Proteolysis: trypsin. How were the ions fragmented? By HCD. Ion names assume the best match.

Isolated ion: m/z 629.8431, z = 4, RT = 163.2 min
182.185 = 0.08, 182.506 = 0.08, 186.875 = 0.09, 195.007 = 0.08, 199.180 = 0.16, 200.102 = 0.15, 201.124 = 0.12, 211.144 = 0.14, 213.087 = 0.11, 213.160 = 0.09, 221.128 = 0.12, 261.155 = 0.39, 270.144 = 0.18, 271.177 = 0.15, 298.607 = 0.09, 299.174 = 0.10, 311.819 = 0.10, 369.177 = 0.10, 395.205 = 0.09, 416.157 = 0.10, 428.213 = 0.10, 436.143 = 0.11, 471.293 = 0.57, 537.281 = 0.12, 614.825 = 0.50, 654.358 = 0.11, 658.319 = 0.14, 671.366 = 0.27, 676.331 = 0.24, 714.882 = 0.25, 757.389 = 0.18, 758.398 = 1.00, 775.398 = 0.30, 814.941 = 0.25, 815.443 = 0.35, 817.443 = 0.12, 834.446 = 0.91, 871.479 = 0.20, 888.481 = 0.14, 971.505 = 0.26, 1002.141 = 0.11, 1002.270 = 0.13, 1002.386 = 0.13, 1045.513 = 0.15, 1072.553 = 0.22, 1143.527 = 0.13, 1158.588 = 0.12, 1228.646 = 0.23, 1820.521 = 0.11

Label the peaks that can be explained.
y2 (261.155); y4 (471.293); y7 (834.446); y8 (971.505); y9 (1072.553); y11 (1228.646); y11^2 (614.825); y12^2 (671.366); y13^2 (714.882); y14^2 (758.398); y15^2 (814.941); y16^2 (871.479); b3 (200.102); b4 (299.174); b5 (428.213); b7 (676.331); b8 (775.398); b9 (888.481); b7-H2O (658.319); b8-H2O (757.389); a4 (271.177); IS internal (201.124); PL internal (211.144); VL internal (213.160); GVTH internal (395.205); y15^2 M+1 (815.443)

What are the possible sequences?
AAGVETFVLISSLGVTHPEHPLNK [99%]

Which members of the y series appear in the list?
y2, y4, y7, y8, y9, y11, y12, y13, y14, y15 and y16.